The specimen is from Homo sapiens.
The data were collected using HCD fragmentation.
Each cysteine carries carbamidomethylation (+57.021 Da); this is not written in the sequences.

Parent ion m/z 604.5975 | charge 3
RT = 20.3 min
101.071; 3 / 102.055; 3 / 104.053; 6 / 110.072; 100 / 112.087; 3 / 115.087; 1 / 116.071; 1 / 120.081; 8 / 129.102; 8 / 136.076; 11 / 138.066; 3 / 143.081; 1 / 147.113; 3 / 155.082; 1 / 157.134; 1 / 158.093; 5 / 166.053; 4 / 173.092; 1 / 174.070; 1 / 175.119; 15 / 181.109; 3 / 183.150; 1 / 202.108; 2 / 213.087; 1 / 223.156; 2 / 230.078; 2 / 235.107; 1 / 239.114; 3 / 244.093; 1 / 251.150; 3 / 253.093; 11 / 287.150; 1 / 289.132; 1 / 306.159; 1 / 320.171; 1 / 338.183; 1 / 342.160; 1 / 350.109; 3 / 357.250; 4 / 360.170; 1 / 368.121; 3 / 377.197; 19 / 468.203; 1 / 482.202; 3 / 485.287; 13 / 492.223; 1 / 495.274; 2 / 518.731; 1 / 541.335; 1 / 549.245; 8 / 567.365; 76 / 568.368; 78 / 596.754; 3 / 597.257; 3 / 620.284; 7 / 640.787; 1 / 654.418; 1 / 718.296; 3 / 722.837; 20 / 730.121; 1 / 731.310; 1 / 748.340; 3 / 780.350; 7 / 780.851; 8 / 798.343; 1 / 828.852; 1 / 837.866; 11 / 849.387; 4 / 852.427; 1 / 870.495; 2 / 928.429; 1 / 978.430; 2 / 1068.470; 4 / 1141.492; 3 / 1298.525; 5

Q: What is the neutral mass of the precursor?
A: M = (m/z − 1.00728) × 3 = 1810.771 Da.

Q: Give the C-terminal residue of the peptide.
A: It is arginine (R).

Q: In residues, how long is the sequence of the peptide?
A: Its length is 15 residues.

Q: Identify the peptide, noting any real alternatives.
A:
1) HDDFRYETQAGDAMR (0.99)

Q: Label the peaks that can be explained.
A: y1 (175.12), y2 (306.16), y3 (377.20), y4 (492.22), y5 (549.25), y6 (620.28), y7 (748.34), y8 (849.39), y9 (978.43), y10 (1141.49), y12^2 (722.84), y13^2 (780.35), y14^2 (837.87), b2 (253.09), b3 (368.12), b7^2 (482.20), b9^2 (596.75), b12^2 (718.30), y1-NH3 (158.09), y2-NH3 (289.13), y3-NH3 (360.17), y7-NH3 (731.31), y11-NH3^2 (640.79), y14-H2O^2 (828.85), b3-H2O (350.11), internal-AGD (244.09), internal-RY (320.17), Q immonium (101.07), E immonium (102.06), M immonium (104.05), H immonium (110.07), R-NH3 immonium (112.09), F immonium (120.08), Y immonium (136.08), b9^2 M+1 (597.26), y13^2 M+1 (780.85)
Probable co-eluting peptide: VTHTDLPSPLK, charge 2, m/z 604.34; its peaks: y1 (147.11), b3 (338.18), y3 (357.25), y5 (541.34), y6 (654.42), y8 (870.50)